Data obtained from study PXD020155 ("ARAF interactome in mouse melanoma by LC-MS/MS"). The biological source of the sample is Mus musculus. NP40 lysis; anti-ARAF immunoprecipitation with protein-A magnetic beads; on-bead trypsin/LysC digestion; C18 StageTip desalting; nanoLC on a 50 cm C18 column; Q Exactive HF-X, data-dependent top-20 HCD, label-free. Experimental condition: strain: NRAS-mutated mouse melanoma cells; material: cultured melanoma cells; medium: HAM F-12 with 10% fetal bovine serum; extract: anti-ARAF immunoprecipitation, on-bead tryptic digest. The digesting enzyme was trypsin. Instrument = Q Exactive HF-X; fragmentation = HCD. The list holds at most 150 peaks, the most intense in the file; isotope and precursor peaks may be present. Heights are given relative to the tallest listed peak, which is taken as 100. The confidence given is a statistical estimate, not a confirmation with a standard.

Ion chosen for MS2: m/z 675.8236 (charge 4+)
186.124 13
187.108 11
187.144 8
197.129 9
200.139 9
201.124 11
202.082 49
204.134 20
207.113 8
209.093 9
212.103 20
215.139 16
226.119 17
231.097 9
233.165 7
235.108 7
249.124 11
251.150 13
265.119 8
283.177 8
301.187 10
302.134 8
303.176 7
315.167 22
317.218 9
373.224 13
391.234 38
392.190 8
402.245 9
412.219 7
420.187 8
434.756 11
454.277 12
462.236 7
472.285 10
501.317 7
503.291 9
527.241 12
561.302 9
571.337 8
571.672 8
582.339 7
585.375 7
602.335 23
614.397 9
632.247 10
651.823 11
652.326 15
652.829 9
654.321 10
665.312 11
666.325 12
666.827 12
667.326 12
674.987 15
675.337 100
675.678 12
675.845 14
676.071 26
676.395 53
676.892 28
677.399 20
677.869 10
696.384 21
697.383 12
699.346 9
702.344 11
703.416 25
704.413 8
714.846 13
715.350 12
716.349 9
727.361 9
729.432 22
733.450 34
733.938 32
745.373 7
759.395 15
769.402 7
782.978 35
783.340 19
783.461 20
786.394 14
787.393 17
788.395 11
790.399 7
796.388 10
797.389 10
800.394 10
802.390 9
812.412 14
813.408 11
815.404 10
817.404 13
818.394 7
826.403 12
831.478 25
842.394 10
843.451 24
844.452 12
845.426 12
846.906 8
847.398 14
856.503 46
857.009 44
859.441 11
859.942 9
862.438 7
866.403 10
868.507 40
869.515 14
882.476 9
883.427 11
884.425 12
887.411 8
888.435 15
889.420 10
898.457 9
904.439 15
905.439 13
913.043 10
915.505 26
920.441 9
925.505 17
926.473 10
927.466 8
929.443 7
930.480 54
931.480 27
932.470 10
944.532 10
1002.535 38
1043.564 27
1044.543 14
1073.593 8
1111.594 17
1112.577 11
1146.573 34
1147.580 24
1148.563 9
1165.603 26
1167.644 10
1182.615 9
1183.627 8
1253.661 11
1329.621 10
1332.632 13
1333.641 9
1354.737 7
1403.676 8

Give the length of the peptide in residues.
A total of 23 residues.

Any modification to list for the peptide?
No reportable modification.

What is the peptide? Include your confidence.
KYVPNMNGYTEAWCLSFNQHLGK (confidence 0.99)

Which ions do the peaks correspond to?
mz,ion
930.480,y8
391.234,b3
1146.573,y10
931.480,y8 M+1
1043.564,y9
1147.580,y10 M+1
843.451,y7
602.335,b5
696.384,y6
204.134,y2
904.439,b8
847.398,b7
905.439,b8 M+1
186.124,y2-H2O
373.224,b3-H2O
817.404,y14^2+
1332.632,y11
454.277,y4
697.383,y6 M+1
844.452,y7 M+1
702.344,y12^2+
187.108,y2-NH3
1333.641,y11 M+1
317.218,y3
887.411,b8-NH3
302.134,TEA internal
1403.676,y12
582.339,y5
462.236,LSFN internal
Apparently also in the isolation window: SVYSWDIVVQR (2+, m/z 676.35): y2 303.176, y3 402.245, y4 501.317, y5 614.397, y7 915.505, y8 1002.535, y9 1165.603